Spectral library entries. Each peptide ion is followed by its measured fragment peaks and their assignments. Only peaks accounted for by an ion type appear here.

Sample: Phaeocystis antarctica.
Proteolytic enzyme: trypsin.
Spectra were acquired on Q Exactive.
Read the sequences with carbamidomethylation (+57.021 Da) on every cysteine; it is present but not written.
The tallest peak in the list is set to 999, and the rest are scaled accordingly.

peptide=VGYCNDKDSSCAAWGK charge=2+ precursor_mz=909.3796
129.102,362 <a2> / 130.085,68 <y1-NH3>
133.043,87 <immonium C(cam)> / 136.075,669 <immonium Y>
147.112,294 <y1> / 159.091,816 <immonium W>
186.122,182 <y2-H2O> / 204.134,999 <y2>
320.160,145 <b3> / 390.108,87 <internal CND>
390.211,983 <y3> / 461.249,368 <y4>
709.260,101 <b6> / 749.807,304 <y13^2+>
859.849,361 <y15^2+> / 866.382,179 <y8>
981.398,304 <y9> / 1338.583,267 <y12>
1428.552,355 <b13>
Confidence in the match: secure, 99%